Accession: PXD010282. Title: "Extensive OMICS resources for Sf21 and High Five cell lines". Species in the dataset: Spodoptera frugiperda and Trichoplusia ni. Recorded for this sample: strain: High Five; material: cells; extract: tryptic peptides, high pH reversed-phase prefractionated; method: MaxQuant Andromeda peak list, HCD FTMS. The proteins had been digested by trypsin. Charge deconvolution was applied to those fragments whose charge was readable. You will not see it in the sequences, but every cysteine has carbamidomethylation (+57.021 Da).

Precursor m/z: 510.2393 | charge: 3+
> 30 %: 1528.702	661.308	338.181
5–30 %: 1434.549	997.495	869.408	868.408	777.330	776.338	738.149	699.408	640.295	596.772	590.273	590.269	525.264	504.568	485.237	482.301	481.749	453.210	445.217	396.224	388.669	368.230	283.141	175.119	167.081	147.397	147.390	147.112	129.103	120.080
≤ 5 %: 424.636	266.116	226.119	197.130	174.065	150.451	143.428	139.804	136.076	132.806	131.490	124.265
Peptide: KN[Ammonia-loss]GLEDLDAHDYR
Confidence in the match: 70%
Next best: nothing close
Peaks accounted for: 1528.702 p, 661.308 y5, 338.181 y2, 776.338 y6, 453.210 y3, 590.269 y4, 640.295 b6, 175.119 y1, 368.230 a4, 868.408 b8, 388.669 y6++, 283.141 b3, 504.568 p-NH3+++, 525.264 b5, 445.217 y7++, 396.224 b4, 266.116 b3-NH3, 226.119 b2, 136.076 imm. Y